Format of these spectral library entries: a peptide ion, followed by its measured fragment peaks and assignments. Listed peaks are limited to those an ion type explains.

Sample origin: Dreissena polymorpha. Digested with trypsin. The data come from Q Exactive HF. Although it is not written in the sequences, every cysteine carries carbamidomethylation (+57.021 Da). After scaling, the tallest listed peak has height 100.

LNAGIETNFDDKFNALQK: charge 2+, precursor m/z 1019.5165
143.118 14 int(GI-CO)
147.112 22 y1
171.113 13 int(GI)
186.089 31 int(NA)
211.108 15 b2-NH3
228.134 76 b2
242.149 33 int(LQ)
243.109 46 int(NAG)
243.133 7 int(IE)
257.161 43 y2-H2O
258.144 60 y2-NH3
275.171 40 y2
299.171 35 b3
328.197 21 a4
339.166 60 b4-NH3
356.192 100 b4
371.194 7 int(AGIE)
388.256 32 y3
441.283 39 y4-H2O
452.249 6 b5-NH3
459.291 20 y4
469.277 16 b5
573.338 37 y5
720.405 38 y6
776.874 11 y13-NH3++
785.376 16 y13++
848.506 49 y7
870.424 15 y15++
905.951 19 y16++
963.523 38 y8
1010.997 13 p-NH3++
1078.556 34 y9
1225.623 45 y10
1322.637 14 y11-NH3
1339.648 42 y11
1423.676 26 y12-NH3
1440.715 70 y12
1551.740 22 y13-H2O
1552.731 28 y13-NH3
1569.762 68 y13
1682.826 6 y14
1739.857 7 y15
1740.854 13 y15 isotope
Match probability: 0.99

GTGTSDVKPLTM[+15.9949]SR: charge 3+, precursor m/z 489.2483
131.081 54 a2
141.066 22 b2-H2O
158.092 4 y1-NH3
159.076 43 b2
175.119 21 y1
183.149 11 int(PL-CO)
198.087 10 b3-H2O
203.067 3 int(SD)
211.142 3 int(PL)
228.170 10 int(VK)
304.114 4 int(TSD)
328.688 3 y6-CH4SO++
360.689 22 y6++
361.134 15 int(GTSD)
424.736 16 y7++
446.232 5 y4-CH4SO
510.230 16 y4
531.784 3 y9++
559.321 8 y5-CH4SO
575.298 10 y10++
622.340 8 y12-CH4SO++
623.319 10 y5
625.820 3 y11++
645.329 4 y12-H2O++
654.334 12 y12++
656.373 100 y6-CH4SO
720.372 88 y6
784.468 15 y7-CH4SO
848.464 5 y7
Match probability: 0.99

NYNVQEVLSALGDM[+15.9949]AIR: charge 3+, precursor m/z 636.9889
136.076 38 immonium Y
175.119 35 y1
183.113 22 int(LS-H2O)
200.139 7 int(VQ-CO)
201.124 7 int(LS)
228.135 9 int(VQ)
250.119 34 a2
258.109 7 int(QE)
278.114 30 b2
288.204 7 y2
357.177 9 int(VQE)
392.156 11 b3
442.279 33 y4-CH4SO
491.225 29 b4
506.276 19 y4
557.303 7 y5-CH4SO
614.325 100 y6-CH4SO
619.285 9 b5
621.297 7 y5
678.324 89 y6
727.407 33 y7-CH4SO
731.301 20 b6-NH3
748.325 39 b6
791.404 30 y7
798.448 21 y8-CH4SO
830.375 12 b7-NH3
847.394 9 b7
862.441 8 y8
885.480 43 y9-CH4SO
949.476 26 y9
Match probability: 0.99

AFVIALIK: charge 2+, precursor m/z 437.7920
72.081 18 immonium V
86.097 18 immonium L/I
120.081 100 immonium F
129.102 8 y1-H2O
130.087 4 y1-NH3
147.113 15 y1
157.134 2 int(IA-CO)
185.129 12 int(IA)
185.164 8 int(VI-CO)
191.118 95 a2
213.159 11 int(VI)
219.113 36 b2
219.148 10 int(FV-CO)
242.187 2 y2-H2O
247.144 1 int(FV)
260.197 20 y2
284.197 32 int(VIA)
298.213 19 int(IAL)
318.184 1 b3
373.282 9 y3
397.281 19 int(VIAL)
411.296 2 int(IALI)
431.261 1 b4
444.319 19 y4
557.402 24 y5
656.471 23 y6
Match probability: 0.99

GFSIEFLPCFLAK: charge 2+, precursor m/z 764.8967
120.081 48 immonium F
129.102 13 y1-H2O
130.086 3 y1-NH3
133.043 3 immonium C(cam)
147.113 9 y1
177.102 35 a2
201.124 16 y2-NH3
205.097 27 b2
215.140 10 int(IE-CO)
218.150 9 y2
243.133 6 int(IE)
258.090 24 int(PC)
274.120 36 b3-H2O
277.119 5 int(EF)
292.130 27 b3
312.154 4 int(SIE-H2O)
330.166 6 int(SIE)
331.233 6 y3
387.202 4 b4-H2O
390.202 4 int(IEF)
405.159 30 int(PCF)
478.304 14 y4
516.247 4 b5-H2O
518.243 27 int(FLPC)
589.280 15 int(PCFLA)
735.387 100 y6
848.472 22 y7
995.540 19 y8
1124.588 23 y9
Match probability: 0.99